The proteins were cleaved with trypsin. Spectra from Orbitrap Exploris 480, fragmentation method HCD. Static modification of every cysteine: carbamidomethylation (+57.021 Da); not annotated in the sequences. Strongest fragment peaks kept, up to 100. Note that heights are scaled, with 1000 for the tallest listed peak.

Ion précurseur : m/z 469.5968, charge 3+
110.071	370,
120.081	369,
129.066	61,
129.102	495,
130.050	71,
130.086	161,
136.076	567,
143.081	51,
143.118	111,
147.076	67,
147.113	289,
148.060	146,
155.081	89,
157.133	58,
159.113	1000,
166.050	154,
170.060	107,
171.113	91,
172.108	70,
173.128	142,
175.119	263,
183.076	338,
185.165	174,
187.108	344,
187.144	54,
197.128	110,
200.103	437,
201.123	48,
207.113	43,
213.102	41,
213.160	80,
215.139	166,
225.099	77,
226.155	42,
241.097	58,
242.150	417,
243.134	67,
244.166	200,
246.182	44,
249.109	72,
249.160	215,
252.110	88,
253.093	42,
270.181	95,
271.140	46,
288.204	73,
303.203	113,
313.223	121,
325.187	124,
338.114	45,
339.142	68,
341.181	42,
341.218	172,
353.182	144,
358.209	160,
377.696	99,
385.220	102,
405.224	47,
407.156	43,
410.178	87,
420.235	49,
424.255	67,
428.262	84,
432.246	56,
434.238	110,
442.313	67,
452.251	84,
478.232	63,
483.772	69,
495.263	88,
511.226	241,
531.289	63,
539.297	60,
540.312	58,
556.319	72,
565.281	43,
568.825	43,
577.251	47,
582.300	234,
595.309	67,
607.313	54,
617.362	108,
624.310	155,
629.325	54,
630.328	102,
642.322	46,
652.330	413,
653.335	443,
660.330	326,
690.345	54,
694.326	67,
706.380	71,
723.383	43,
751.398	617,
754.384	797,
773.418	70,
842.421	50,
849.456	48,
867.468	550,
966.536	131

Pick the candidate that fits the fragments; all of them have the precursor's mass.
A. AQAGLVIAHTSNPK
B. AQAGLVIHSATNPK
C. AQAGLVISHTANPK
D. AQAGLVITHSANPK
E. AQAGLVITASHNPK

Chosen: E (AQAGLVITASHNPK). The b and y ion matches total 13 for A, 13 for B, 13 for C, 14 for D and 16 for E.

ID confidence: high, 99%
Explained peaks: {"110.071": "immonium H", "129.102": "y1-H2O", "130.086": "y1-NH3", "147.113": "y1", "172.108": "a2", "183.076": "b2-NH3", "200.103": "b2", "226.155": "y2-H2O", "242.150": "int. AGL", "244.166": "y2", "270.181": "int. GLV", "271.140": "b3", "339.142": "int. SHN", "341.181": "y3-NH3", "341.218": "int. AGLV", "358.209": "y3", "377.696": "y7(2+)", "410.178": "int. ASHN", "434.238": "y8(2+)", "483.772": "y9(2+)", "495.263": "y4", "540.312": "b6", "568.825": "y11(2+)", "582.300": "y5", "653.335": "y6", "754.384": "y7", "849.456": "y8-H2O", "867.468": "y8", "966.536": "y9"}